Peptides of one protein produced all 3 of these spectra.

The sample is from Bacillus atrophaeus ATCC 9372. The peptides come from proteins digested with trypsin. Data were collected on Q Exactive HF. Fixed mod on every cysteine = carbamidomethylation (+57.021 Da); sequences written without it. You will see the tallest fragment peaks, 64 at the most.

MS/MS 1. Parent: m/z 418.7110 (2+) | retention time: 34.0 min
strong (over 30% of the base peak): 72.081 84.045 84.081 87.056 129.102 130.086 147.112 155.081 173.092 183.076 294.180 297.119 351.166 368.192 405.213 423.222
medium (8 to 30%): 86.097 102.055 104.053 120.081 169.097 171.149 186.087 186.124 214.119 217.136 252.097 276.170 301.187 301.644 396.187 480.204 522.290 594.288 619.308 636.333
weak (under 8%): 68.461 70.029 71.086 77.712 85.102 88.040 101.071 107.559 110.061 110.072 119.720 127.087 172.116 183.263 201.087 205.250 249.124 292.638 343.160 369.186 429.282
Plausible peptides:
1. EANVEFK - 0.99
Peak annotations:
72.081,imm V
84.045,imm E-H2O
84.081,imm K-NH3
87.056,imm N
102.055,a1
120.081,imm F
129.102,y1-H2O
130.086,y1-NH3
147.112,y1
173.092,a2
183.076,b2-H2O
186.087,int AN
186.124,int NV-CO
201.087,b2
214.119,int NV
276.170,y2-H2O
294.180,y2
297.119,b3-H2O
343.160,int NVE
396.187,b4-H2O
405.213,y3-H2O
423.222,y3
522.290,y4
619.308,y5-NH3
636.333,y5

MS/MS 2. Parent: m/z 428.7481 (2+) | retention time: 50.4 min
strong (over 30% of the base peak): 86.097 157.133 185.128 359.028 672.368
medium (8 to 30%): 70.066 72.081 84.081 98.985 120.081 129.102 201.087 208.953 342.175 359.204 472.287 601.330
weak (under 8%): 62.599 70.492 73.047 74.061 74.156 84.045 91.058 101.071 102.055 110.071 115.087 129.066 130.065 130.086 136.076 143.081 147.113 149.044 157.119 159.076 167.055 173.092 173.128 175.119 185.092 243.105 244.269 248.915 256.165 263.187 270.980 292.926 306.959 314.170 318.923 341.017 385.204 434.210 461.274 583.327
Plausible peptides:
1. ALAELPSR - 0.99
Peak annotations:
70.066,imm P
84.045,imm E-H2O
86.097,imm L/I
102.055,imm E
157.133,a2
173.092,int AE-CO
175.119,y1
185.092,int PS
185.128,b2
201.087,int AE
256.165,b3
314.170,int LAE
342.175,y3-NH3
359.204,y3
385.204,b4
472.287,y4
601.330,y5
672.368,y6

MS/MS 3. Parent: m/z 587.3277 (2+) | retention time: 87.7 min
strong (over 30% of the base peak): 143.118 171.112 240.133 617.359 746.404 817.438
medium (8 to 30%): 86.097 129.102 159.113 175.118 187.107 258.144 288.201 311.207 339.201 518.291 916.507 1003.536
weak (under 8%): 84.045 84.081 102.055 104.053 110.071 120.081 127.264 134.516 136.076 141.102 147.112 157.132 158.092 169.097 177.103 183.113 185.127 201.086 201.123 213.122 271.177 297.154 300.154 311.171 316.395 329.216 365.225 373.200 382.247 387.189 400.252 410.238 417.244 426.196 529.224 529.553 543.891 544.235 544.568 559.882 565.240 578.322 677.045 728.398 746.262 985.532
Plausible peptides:
1. GLSVAEVTELR - 0.99
Peak annotations:
84.045,imm E-H2O
86.097,imm L/I
102.055,imm E
143.118,a2
158.092,y1-NH3
159.113,int SV-CO
169.097,int SV-H2O
171.112,b2
175.118,y1
183.113,int LS-H2O
187.107,int SV
201.086,int AE
201.123,int LS
240.133,b3-H2O
258.144,b3
271.177,y2-NH3
288.201,y2
300.154,int VAE
339.201,b4-H2O
387.189,int SVAE
410.238,b5-H2O
417.244,y3
518.291,y4
578.322,prec-H2O^2
617.359,y5
728.398,y6-H2O
746.404,y6
817.438,y7
916.507,y8
985.532,y9-H2O
1003.536,y9

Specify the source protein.
Large ribosomal subunit protein uL10 (rplJ, A0ABM5M3K1).

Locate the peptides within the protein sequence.
GLSVAEVTELR (32-42), EANVEFK (47-53), ALAELPSR (125-132).

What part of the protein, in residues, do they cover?
26 of 166 amino acid residues (16%).